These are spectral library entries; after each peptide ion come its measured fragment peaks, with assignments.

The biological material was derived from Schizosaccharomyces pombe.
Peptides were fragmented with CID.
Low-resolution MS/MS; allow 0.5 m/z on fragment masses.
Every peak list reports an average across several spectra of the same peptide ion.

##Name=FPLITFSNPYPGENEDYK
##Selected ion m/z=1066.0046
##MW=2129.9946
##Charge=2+
peak 642.20 I=76; peak 668.20 I=61 (y5); peak 788.50 I=51 (b7-H2O); peak 884.70 I=53;
peak 885.60 I=77; peak 902.50 I=103 (b8-H2O); peak 903.50 I=83; peak 920.50 I=125 (b8);
peak 921.50 I=54 (b8 iso1); peak 933.50 I=105; peak 934.40 I=77; peak 951.30 I=999 (y8);
peak 952.40 I=322 (y8 iso1); peak 1030.90 I=182; peak 1034.10 I=62; peak 1048.60 I=114;
peak 1049.50 I=51; peak 1114.60 I=68 (y9); peak 1145.70 I=59; peak 1162.60 I=103 (b10-H2O);
peak 1163.50 I=156 (b10-NH3); peak 1164.60 I=64 (b10-NH3 iso1); peak 1180.60 I=235 (b10); peak 1181.60 I=93 (b10 iso1);
peak 1211.50 I=879 (y10); peak 1212.50 I=372 (y10 iso1); peak 1213.50 I=50; peak 1325.50 I=171 (y11);
peak 1326.50 I=75 (y11 iso1); peak 1412.50 I=196 (y12); peak 1413.60 I=109 (y12 iso1); peak 1463.80 I=50 (b13);
peak 1559.60 I=136 (y13); peak 1560.60 I=81 (y13 iso1); peak 1569.70 I=98; peak 1570.70 I=58;
peak 1660.60 I=188 (y14); peak 1661.80 I=132; peak 1821.80 I=123 (b16); peak 1822.60 I=79
//
Conf.: confident